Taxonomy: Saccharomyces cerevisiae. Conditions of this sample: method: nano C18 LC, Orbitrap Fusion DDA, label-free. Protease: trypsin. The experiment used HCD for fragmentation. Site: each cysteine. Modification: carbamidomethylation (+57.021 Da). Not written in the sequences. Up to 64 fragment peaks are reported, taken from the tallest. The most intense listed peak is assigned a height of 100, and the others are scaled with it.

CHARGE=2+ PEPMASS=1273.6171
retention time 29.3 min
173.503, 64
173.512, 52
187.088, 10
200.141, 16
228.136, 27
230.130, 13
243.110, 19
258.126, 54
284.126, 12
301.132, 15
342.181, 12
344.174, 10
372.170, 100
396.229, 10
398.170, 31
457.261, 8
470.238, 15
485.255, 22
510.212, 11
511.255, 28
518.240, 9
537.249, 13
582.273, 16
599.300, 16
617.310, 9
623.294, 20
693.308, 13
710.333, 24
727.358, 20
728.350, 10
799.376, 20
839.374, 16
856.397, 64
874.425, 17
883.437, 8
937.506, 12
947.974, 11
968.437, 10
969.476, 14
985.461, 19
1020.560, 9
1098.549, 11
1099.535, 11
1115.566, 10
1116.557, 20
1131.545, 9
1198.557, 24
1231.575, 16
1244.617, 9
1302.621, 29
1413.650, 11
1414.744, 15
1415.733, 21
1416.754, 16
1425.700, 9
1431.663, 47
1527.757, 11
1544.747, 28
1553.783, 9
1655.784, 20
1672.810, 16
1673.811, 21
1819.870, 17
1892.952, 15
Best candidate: AWNLNQFQIEADFIGHNSNINT
Conf.: high, 99%
Molecular formula: C113H164N32O36
Theoretical neutral mass: 2545.1986 Da
Backbone bonds with an ion: 14 of 21
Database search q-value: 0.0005
Protein: Small ribosomal subunit protein RACK1 (ASC1, P38011)
Taxon: Saccharomyces cerevisiae
Measured neutral mass: 2545.220 Da
Specificity: one end was not made by the enzyme
Peak assignments: 372.170 b3 | 856.397 y8 | 258.126 b2 | 1431.663 y13 | 1302.621 y12 | 1544.747 y14 | 228.136 int NL | 710.333 b6-NH3 | 485.255 b4 | 1673.811 b14-NH3 | 1655.784 y15-NH3 | 1116.557 y10 | 727.358 b6 | 799.376 y7 | 243.110 int NQ | 985.461 b8-NH3 | 1819.870 y16 | 874.425 b7 | 582.273 b5-NH3 | 1231.575 y11 | 1672.810 y15 | 839.374 y8-NH3 | 200.141 int NL-CO | 599.300 b5 | 470.238 int NLNQ | 301.132 int WN | 969.476 y9 | 230.130 a2 | 342.181 int NLN | 1098.549 b9-NH3 | 1099.535 y10-NH3 | 1413.650 b12-NH3 | 344.174 a3 | 1115.566 b9 | 518.240 int NQFQ | 1244.617 b10 | 457.261 a4